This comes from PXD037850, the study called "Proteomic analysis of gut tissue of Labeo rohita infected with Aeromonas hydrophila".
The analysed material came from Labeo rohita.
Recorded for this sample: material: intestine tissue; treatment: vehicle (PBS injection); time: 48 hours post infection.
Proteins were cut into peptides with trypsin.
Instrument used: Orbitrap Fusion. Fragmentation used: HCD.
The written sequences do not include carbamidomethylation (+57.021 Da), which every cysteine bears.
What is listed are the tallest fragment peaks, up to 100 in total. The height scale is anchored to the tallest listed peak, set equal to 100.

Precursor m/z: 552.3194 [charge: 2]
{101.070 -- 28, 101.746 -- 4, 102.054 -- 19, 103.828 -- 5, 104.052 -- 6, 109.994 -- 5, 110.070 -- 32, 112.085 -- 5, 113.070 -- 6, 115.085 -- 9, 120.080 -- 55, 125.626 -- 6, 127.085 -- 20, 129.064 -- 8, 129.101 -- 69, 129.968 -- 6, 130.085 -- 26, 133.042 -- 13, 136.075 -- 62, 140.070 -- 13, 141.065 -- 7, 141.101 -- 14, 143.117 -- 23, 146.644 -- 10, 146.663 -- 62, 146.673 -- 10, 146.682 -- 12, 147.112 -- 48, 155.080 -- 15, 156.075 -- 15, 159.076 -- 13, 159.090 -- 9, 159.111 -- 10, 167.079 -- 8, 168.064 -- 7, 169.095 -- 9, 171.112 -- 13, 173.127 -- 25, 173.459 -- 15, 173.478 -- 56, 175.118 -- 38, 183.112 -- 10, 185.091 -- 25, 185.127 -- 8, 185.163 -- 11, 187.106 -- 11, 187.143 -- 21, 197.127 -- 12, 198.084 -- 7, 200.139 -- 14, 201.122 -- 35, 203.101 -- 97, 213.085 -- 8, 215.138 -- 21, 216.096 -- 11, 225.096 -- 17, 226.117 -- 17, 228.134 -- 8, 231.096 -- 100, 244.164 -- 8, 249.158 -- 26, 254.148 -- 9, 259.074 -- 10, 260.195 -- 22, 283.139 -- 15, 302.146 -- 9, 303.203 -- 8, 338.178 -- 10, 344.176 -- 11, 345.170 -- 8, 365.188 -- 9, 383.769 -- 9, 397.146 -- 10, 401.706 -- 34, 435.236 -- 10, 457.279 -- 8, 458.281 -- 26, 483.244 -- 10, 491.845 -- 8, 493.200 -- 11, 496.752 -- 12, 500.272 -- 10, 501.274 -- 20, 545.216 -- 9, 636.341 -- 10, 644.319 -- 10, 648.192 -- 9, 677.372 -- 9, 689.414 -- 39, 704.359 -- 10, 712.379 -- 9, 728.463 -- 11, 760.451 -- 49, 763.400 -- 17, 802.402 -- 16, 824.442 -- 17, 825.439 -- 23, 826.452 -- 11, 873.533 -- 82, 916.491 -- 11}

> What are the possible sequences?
{"TELATQSLIK": 0.99}

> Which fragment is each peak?
* 231.10 = b2
* 203.10 = a2
* 873.53 = y8
* 129.10 = y1-H2O
* 760.45 = y7
* 147.11 = y1
* 689.41 = y6
* 101.07 = Imm-Q
* 130.09 = y1-NH3
* 260.20 = y2
* 102.05 = Imm-E
* 344.18 = b3
* 644.32 = b6
* 213.09 = b2-H2O

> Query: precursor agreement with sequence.
From the calculated m/z, 552.3190, an error of +0.8 ppm follows.

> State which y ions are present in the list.
y1, y2, y6, y7 and y8.